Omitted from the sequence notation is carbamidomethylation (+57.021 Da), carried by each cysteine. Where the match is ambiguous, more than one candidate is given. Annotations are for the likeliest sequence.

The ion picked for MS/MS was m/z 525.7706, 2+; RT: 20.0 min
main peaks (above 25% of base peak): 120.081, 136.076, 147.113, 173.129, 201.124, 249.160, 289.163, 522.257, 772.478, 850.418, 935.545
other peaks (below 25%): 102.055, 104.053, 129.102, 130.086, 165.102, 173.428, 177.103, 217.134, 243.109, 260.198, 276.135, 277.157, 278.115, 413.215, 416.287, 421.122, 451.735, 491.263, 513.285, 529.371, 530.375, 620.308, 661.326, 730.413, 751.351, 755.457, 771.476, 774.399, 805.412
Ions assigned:
  147.113 y1
  491.263 y4
  620.308 y5
  751.351 y6
  850.418 y7
  201.124 b2
  129.102 y1-H2O
  130.086 y1-NH3
  173.129 a2
  421.122 int(MEC)
  102.055 imm. E
  104.053 imm. M
Possible sequences: {"SIVMECLAK": "high, 98%"}
Mods: only the fixed ones | Precursor mass error: +1.6 ppm | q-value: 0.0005 | Order taken from the database: S1-I2, C6-A8

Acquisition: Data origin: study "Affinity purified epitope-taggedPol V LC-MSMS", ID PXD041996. The biological material was derived from Arabidopsis thaliana. Protease for the digest: trypsin. Run on Q Exactive, fragmented with HCD.